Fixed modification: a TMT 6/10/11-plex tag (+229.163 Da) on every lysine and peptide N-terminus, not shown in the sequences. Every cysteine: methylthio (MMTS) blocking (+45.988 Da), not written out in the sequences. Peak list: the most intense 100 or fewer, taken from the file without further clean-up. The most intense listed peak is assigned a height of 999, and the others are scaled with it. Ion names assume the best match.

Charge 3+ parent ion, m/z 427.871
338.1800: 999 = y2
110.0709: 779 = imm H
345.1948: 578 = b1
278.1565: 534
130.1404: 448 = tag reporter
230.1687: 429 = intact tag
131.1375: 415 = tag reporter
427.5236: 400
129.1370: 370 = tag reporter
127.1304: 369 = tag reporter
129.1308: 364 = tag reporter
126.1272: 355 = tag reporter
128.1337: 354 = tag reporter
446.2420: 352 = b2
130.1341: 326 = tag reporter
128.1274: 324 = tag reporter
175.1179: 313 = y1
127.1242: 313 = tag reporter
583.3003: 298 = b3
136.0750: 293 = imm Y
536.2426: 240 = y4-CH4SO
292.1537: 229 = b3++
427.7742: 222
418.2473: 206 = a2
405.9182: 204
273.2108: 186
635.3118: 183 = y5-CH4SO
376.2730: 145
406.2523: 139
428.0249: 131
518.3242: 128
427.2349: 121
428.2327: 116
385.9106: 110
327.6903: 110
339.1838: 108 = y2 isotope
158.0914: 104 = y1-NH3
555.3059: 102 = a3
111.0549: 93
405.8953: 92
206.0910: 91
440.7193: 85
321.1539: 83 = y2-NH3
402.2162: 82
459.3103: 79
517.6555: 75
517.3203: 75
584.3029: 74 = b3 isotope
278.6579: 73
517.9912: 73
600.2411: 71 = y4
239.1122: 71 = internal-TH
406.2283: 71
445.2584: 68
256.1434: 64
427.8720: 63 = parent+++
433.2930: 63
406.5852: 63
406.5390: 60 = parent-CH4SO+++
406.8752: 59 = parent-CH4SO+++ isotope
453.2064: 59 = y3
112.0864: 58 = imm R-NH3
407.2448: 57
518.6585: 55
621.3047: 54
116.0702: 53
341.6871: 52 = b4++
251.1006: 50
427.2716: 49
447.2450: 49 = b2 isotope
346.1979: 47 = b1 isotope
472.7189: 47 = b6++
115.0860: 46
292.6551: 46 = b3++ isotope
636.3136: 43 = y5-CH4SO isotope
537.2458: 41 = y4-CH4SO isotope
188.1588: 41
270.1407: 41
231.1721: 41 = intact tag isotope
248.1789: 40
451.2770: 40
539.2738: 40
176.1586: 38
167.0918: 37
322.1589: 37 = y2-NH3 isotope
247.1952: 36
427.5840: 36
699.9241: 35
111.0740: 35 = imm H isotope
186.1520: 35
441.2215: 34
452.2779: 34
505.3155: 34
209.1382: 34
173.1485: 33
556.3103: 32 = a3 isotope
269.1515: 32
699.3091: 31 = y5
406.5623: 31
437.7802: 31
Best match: DTHVM[+15.9949]DYR (confident)
Modified residues: oxidation on M5
Molecular formula: C51[13C]4H85N14[15N]O18S
Cleavages seen: 7 of 7
Neutral mass: 1280.591 Da

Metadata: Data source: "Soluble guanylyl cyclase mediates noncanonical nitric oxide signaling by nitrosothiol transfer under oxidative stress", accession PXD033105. Organisms in this study: Mus musculus and Rattus norvegicus. Digestion was done with trypsin. The measurements were made on Q Exactive HF.